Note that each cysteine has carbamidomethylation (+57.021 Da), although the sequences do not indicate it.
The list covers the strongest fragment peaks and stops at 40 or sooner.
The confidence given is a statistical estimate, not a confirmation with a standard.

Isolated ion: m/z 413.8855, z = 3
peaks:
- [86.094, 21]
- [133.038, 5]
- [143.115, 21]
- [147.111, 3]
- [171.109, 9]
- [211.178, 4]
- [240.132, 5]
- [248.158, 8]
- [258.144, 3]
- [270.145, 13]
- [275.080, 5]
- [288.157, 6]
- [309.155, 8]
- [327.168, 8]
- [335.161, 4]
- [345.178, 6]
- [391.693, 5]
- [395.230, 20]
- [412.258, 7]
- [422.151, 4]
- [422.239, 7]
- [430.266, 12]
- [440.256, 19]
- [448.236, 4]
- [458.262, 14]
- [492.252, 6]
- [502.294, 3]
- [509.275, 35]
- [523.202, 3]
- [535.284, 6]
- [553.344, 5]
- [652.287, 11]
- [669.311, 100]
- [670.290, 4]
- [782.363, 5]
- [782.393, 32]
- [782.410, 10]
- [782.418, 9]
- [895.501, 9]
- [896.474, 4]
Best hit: GLSSLLCNFTK
Estimated confidence: very high
Molecular formula: C54H90N14O17S; Calculated mass: 1238.6329 Da; Intensity explained: 78%; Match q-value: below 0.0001; Taxon: Homo sapiens; Precursor neutral mass: 1238.635 Da; Residues the ladder does not order: G1-L2
Explained peaks: imm L/I = 86.094, y1 = 147.111, b2 = 171.109, b3-18 = 240.132, y2 = 248.158, b3 = 258.144, LSS-18 internal = 270.145, CN internal = 275.080, LSS internal = 288.157, b4-18 = 327.168, y5^2+ = 335.161, b4 = 345.178, y6^2+ = 391.693, y3 = 395.230, CNF internal = 422.151, a5 = 430.266, b5-18 = 440.256, y7^2+ = 448.236, b5 = 458.262, y4-17 = 492.252, y4 = 509.275, CNFT internal = 523.202, b6-18 = 553.344, y5-17 = 652.287, y5 = 669.311, y6 = 782.393

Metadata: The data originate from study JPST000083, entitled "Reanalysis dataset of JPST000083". The biological source of the sample is Homo sapiens. Experimental condition: strain: 414C2 induced pluripotent stem cell line; material: cells. Proteolysis: trypsin. MS used: TripleTOF 5600.